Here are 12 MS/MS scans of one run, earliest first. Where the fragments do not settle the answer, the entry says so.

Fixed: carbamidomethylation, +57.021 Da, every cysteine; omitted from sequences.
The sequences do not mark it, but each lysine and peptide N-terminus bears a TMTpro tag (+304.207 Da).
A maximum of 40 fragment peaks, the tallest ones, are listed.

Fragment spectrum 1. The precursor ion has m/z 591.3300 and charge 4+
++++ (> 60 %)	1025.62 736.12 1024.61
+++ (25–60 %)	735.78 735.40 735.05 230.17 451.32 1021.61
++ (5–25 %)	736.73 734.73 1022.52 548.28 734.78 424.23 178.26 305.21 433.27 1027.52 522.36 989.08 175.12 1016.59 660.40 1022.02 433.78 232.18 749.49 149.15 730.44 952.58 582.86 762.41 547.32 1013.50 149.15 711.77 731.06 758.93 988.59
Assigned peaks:
y1 +R: 175.12
y5: 548.28
y7 +TI: 762.41
b5^2+: 424.23
cleaved tag: 305.21
Assignment: AAREDKGTYTITASNR
Match confidence: good
Close rivals: none found
Neutral mass: 2361.291 Da

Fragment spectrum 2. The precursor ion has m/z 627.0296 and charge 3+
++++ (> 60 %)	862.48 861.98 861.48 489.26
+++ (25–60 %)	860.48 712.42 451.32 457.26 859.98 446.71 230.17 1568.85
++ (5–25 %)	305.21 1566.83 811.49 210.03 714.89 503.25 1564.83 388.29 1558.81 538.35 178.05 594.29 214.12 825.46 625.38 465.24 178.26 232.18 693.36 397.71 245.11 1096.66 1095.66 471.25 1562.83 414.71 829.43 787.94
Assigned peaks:
y1 +K: 451.32
b1 +C: 465.24
b2 +E: 594.29
b3 +V: 693.36
b7^2+: 714.89
cleaved tag: 305.21
Assignment: CEVSTKDK
Match confidence: good
Close rivals: none found
Neutral mass: 1878.067 Da

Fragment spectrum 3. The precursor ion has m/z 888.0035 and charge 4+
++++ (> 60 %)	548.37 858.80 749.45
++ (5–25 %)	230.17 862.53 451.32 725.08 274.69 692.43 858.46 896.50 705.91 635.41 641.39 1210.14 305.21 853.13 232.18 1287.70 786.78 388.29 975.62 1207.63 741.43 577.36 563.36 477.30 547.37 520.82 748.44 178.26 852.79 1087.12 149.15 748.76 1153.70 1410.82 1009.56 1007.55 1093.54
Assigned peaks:
y1 +K: 451.32
y2 +P: 548.37
y2^2+: 274.69
y3 +S: 635.41
y4 +G: 692.43
y5 +G: 749.45
y6 +I: 862.53
y7 +L: 975.62
b3^2+ +SKE: 477.30
b4^2+ +S: 520.82
b5 +L: 1153.70
b5^2+: 577.36
b6^2+ +Q: 641.39
b7 +E: 1410.82
b7^2+: 705.91
b8^2+ +A: 741.43
b12^2+: 1087.12
b12^3+: 725.08
b13^3+ +A: 748.76
b14^3+ +N: 786.78
b16^2+ +TD: 1287.70
b16^3+: 858.80
b17^3+ +L: 896.50
cleaved tag: 305.21
Assignment: SKESLQEAGKSDANTDLIGGSPK
Match confidence: firm
Close rivals: none found
Neutral mass: 3547.985 Da

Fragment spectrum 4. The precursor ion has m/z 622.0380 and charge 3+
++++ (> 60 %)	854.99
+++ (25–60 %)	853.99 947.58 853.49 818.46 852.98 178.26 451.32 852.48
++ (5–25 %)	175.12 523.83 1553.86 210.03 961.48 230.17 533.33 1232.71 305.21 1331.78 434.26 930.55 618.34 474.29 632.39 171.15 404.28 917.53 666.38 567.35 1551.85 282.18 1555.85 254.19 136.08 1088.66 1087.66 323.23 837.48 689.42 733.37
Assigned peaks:
y1 +R: 175.12
y5: 947.58
y5^2+: 474.29
y6^2+ +V: 523.83
y8 +GE: 1232.71
y9 +V: 1331.78
b1 +E: 434.26
b2 +V: 533.33
b3 +V: 632.39
b4 +G: 689.42
b5 +E: 818.46
b6 +V: 917.53
y5-NH3: 930.55
cleaved tag: 305.21
Assignment: EVVGEVPGKWR
Match confidence: firm
Close rivals: none found
Neutral mass: 1863.092 Da

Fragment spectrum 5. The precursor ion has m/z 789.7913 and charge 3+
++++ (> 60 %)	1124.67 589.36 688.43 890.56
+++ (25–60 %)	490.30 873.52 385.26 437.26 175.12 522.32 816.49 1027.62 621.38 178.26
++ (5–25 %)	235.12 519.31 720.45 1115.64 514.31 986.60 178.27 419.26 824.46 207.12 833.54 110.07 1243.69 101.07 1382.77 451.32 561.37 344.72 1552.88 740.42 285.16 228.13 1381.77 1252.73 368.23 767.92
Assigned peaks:
y1 +R: 175.12
y3 +PL: 385.26
y4 +H: 522.32
y5 +V: 621.38
y6 +V: 720.45
y7 +L: 833.54
y8 +G: 890.56
y9 +H: 1027.62
y9^2+: 514.31
y10 +P: 1124.67
y11 +Q: 1252.73
y12 +E: 1381.77
b1 +N: 419.26
b2 +A: 490.30
b3 +V: 589.36
b4 +V: 688.43
b5 +Q: 816.49
b6 +G: 873.52
b7 +L: 986.60
b8 +E: 1115.64
b9 +Q: 1243.69
b12^2+ +PHG: 767.92
b13^2+ +L: 824.46
y3-NH3: 368.23
a3: 561.37
PH-CO internal: 207.12
VQ internal: 228.13
PH internal: 235.12
VQG internal: 285.16
Q immonium: 101.07
H immonium: 110.07
y12 isotope: 1382.77
Assignment: NAVVQGLEQPHGLVVHPLR
Match confidence: firm
Close rivals: none found
Neutral mass: 2366.352 Da

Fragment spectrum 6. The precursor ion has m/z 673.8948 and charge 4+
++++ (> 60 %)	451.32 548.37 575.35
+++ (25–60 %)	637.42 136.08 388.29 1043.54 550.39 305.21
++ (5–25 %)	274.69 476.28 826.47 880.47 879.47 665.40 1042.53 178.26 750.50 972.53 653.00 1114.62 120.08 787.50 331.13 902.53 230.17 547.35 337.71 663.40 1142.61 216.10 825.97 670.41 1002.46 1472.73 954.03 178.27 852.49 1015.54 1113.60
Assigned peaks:
y1 +K: 451.32
y2 +V: 550.39
y3 +S: 637.42
y4 +I: 750.50
b2 +NG: 476.28
b3 +V: 575.35
b5 +VL: 787.50
b6 +D: 902.53
b10^2+: 825.97
b7-NH3: 972.53
a3: 547.35
Y immonium: 136.08
cleaved tag: 305.21
Assignment: NGVVLDSNDKYEISVK
Match confidence: good
Close rivals: none found
Neutral mass: 2691.550 Da

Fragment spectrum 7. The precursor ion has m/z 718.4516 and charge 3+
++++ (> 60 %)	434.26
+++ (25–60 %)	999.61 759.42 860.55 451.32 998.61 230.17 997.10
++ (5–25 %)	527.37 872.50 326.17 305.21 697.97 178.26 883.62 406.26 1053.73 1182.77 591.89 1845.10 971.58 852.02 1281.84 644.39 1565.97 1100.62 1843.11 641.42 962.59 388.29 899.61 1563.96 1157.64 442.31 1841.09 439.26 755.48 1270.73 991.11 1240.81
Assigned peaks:
y1 +K: 451.32
y2 +K: 883.62
y2^2+: 442.31
y4 +GI: 1053.73
y4^2+: 527.37
y5 +E: 1182.77
y5^2+: 591.89
y6 +V: 1281.84
y6^2+: 641.42
y7^2+ +I: 697.97
y8^2+ +D: 755.48
y10^2+ +PI: 860.55
b1 +E: 434.26
b3 +PI: 644.39
b4 +D: 759.42
b5 +I: 872.50
b6 +V: 971.58
b7 +E: 1100.62
b8 +G: 1157.64
b9 +I: 1270.73
b10^2+ +K: 852.02
a1: 406.26
PID internal: 326.17
PIDI internal: 439.26
cleaved tag: 305.21
Assignment: EPIDIVEGIKK
Match confidence: firm
Close rivals: none found
Neutral mass: 2152.333 Da

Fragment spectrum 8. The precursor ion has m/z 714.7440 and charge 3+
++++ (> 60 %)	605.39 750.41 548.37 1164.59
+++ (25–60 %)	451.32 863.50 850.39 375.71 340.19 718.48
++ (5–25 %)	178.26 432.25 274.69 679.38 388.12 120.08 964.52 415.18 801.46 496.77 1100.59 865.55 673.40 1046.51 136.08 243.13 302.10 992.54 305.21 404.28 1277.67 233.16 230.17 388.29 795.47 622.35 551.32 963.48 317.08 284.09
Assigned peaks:
y1 +K: 451.32
y2 +P: 548.37
y2^2+: 274.69
y3 +G: 605.39
y4 +I: 718.48
y5 +F: 865.55
b1 +V: 404.28
b2 +M[+15.9949]: 551.32
b3 +A: 622.35
b4 +G: 679.38
b5 +A: 750.41
b6 +L: 863.50
b7 +E: 992.54
b9 +GD: 1164.59
b10 +I: 1277.67
b9-CH4SO: 1100.59
LE internal: 243.13
EGD-H2O internal: 284.09
EGD internal: 302.10
LEGD internal: 415.18
F immonium: 120.08
cleaved tag: 305.21
Assignment: VM[+15.9949]AGALEGDIFIGPK
Match confidence: fair
Close rivals: VM[+15.9949]AGALEGDLFIGPK (speculative)
Mass alone cannot separate the I and L versions.
Neutral mass: 2141.210 Da

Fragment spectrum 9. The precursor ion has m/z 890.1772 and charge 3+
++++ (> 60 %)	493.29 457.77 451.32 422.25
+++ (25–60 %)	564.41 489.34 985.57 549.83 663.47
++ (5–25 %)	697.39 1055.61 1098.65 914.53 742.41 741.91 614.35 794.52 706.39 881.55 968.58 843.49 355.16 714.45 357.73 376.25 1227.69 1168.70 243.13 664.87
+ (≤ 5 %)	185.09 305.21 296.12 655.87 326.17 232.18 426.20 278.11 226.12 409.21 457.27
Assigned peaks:
y1 +K: 451.32
y2 +I: 564.41
y3 +V: 663.47
y4 +M: 794.52
y5 +S: 881.55
y6 +S: 968.58
y7 +S: 1055.61
y8 +I: 1168.70
b1 +A: 376.25
b2 +L: 489.34
b4 +PQ: 714.45
b5 +E: 843.49
b6 +A: 914.53
b7 +A: 985.57
b8 +I: 1098.65
b9 +E: 1227.69
PQ internal: 226.12
IE internal: 243.13
PQE internal: 355.16
PQEA internal: 426.20
cleaved tag: 305.21
Assignment: ALPQEAAIETTAISSSMVIK
Match confidence: firm
Close rivals: none found
Neutral mass: 2667.510 Da

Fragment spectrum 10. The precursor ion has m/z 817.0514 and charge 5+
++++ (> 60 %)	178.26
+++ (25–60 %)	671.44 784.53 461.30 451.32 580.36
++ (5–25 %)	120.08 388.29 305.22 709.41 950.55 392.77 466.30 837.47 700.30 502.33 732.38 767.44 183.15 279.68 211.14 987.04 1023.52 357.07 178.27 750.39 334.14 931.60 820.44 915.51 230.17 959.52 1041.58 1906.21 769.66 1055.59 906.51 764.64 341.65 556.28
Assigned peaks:
y1 +K: 451.32
y2 +E: 580.36
y3 +E: 709.41
y4 +Q: 837.47
y5 +L: 950.55
y15^2+: 987.04
b2 +GV: 461.30
b4 +PI: 671.44
b5 +I: 784.53
b6 +F: 931.60
y4-NH3: 820.44
PI-CO internal: 183.15
PI internal: 211.14
FAD internal: 334.14
DDSK internal: 750.39
F immonium: 120.08
cleaved tag: 305.22
Assignment: GVPIIFADELDDSKPPPSSSM[+15.9949]PLILQEEK
Match confidence: good
Close rivals: none found
Neutral mass: 4080.221 Da

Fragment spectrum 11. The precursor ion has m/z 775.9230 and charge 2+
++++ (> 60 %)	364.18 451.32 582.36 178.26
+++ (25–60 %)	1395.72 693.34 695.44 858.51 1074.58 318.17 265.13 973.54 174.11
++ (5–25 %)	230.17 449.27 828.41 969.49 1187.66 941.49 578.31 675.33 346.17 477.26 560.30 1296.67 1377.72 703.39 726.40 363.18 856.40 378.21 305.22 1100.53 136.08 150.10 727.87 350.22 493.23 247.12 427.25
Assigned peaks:
y1 +K: 451.32
y2 +M: 582.36
y5 +YVE: 973.54
b3 +ESG: 578.31
b6 +YVE: 969.49
b7 +M: 1100.53
b3-H2O: 560.30
a6: 941.49
Y immonium: 136.08
cleaved tag: 305.22
Assignment: ESGYVEMK
Match confidence: good
Close rivals: none found
Neutral mass: 1549.831 Da

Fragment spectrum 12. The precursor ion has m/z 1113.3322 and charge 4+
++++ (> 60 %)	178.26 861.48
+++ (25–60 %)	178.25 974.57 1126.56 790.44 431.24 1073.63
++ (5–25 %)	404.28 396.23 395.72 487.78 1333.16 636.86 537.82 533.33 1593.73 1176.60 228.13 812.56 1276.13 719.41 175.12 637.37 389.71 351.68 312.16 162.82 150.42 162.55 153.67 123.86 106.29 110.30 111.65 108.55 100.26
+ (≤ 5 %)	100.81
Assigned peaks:
y1 +R: 175.12
y13: 1593.73
y16^2+ +PKE: 1126.56
y19^2+ +AEV: 1276.13
b1 +V: 404.28
b2 +E: 533.33
b3 +W: 719.41
b4 +A: 790.44
b5 +A: 861.48
b6 +L: 974.57
b7 +V: 1073.63
VQ internal: 228.13
Assignment: VEWAALVQAADTLNLAEVPKEPTEGYEHDETFLR
Match confidence: good
Close rivals: none found
Neutral mass: 4449.300 Da

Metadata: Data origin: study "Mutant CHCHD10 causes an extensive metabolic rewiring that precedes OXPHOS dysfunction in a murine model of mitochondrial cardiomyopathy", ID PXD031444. Organism: Mus musculus. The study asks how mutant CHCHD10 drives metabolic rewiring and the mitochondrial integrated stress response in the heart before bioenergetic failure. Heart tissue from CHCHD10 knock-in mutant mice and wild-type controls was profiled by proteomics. The sample: material: heart. Protease used: trypsin. The measurements used Orbitrap Fusion Lumos as the mass spectrometer and HCD for fragmentation.